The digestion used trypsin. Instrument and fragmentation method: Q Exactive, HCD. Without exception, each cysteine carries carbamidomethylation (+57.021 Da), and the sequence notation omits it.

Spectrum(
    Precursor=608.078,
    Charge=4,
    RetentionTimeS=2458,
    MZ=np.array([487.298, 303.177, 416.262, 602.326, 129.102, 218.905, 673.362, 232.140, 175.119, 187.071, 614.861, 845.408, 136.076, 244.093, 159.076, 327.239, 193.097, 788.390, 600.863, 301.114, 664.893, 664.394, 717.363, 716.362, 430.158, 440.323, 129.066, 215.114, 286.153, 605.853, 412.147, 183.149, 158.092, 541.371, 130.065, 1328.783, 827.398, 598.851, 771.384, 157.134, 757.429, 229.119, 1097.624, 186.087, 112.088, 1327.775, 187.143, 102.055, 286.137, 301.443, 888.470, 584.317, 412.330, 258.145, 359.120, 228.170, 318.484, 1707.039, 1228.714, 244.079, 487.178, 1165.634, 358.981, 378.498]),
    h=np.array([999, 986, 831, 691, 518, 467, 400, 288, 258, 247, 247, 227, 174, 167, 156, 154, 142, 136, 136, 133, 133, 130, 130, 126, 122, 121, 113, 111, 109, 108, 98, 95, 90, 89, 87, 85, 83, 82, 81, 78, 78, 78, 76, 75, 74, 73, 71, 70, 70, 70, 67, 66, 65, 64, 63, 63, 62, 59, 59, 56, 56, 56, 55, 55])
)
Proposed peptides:
  KVVITKDETTIVEGAGDADAIAGR (99%)
Intensity explained: 73%
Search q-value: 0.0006
Measured neutral mass: 2428.283 Da
Order not fixed by the main ion series: K1-V2, K6-I11, E13-G14
Peaks accounted for: 175.119 is y1 +R, 232.140 is y2 +G, 303.177 is y3 +A, 416.262 is y4 +I, 487.298 is y5 +A, 602.326 is y6 +D, 673.362 is y7 +A, 788.390 is y8 +D, 845.408 is y9 +G, 228.170 is b2 +KV, 327.239 is b3 +V, 440.323 is b4 +I, 541.371 is b5 +T, 1228.714 is b11, 614.861 is b11^2+, 1327.775 is b12 +V, 664.394 is b12^2+, 757.429 is b14^2+ +EG, 158.092 is y1-17, 215.114 is y2-17, 286.153 is y3-17, 584.317 is y6-18, 827.398 is y9-18, 1097.624 is b10-18, 605.853 is b11-18^2+, 412.330 is a4, 129.066 is int(GA), 159.076 is int(EG-28), 186.087 is int(GAG), 187.071 is int(EG), 229.119 is int(VE), 244.093 is int(AGD), 286.137 is int(VEG), 301.114 is int(GAGD), 359.120 is int(GDAD), 102.055 is E immonium, 112.088 is R-17 immonium, 664.893 is b12^2+ 13C, 1328.783 is b12 13C